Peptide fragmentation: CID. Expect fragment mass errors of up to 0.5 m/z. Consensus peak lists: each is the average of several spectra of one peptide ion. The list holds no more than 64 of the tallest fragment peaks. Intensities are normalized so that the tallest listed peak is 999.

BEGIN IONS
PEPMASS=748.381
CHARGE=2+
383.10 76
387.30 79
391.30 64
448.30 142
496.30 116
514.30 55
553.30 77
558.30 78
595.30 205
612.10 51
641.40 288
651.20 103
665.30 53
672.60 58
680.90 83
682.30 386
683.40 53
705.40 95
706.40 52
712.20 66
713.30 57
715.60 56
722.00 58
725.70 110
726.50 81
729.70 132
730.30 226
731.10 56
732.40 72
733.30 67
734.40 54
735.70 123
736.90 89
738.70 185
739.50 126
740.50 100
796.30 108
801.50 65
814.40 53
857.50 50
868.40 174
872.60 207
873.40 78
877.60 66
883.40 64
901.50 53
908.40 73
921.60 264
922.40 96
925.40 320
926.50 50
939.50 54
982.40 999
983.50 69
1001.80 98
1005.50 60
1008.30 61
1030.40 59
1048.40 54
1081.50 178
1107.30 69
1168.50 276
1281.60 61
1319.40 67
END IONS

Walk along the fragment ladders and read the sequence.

A precursor at m/z 748.381 with charge 2+ means a neutral mass of 1494.747 Da.

y series, read from the C-terminus, starting from water plus a proton (19.018):
y? 391.30: +372.28 = a gap consistent with W + W
y? 448.30: +57.00 = G
y? 595.30: +147.00 = F
y? 682.30: +87.00 = S
y? 868.40: +186.10 = W
y? 925.40: +57.00 = G
y? 982.40: +57.00 = G
y? 1081.50: +99.10 = V
y? 1168.50: +87.00 = S
y? 1281.60: +113.10 = L/I
Mass difference, last y ion to MH+: 214.15 = possibly D + V, or L/I + T (order not shown)

b fragments, read from the N-terminus, starting with one proton (1.007):
b? 514.30: +513.29 = an open gap
b? 814.40: +300.10 = possibly H + Y, or N + W (order not shown)
b? 901.50: +87.10 = S
b? 1048.40: +146.90 = F

Putting the steps together: [214.15 Da]LSVGGWSFG[372.28 Da]. This is not a full sequence. Leu and Ile weigh the same, so both are written L.

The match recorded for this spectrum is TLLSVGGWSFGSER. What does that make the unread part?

214.15 = TL (calculated 214.132)
372.28 = SER (calculated 372.176)
Total: 1494.747 Da calculated, 1494.747 Da from the precursor.

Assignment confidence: 99%
Interpreted peaks: 391.30 = y3 +SER; 448.30 = y4 +G; 595.30 = y5 +F; 682.30 = y6 +S; 868.40 = y7 +W; 925.40 = y8 +G; 982.40 = y9 +G; 1081.50 = y10 +V; 1168.50 = y11 +S; 1281.60 = y12 +L; 641.40 = y12^2; 514.30 = b5; 814.40 = b8 +GGW; 901.50 = b9 +S; 1048.40 = b10 +F; 665.30 = y6-17; 908.40 = y8-17; 496.30 = b5-18; 553.30 = b6-18; 883.40 = b9-18; 387.30 = a4; 683.40 = y6+i; 926.50 = y8+i; 983.50 = y9+i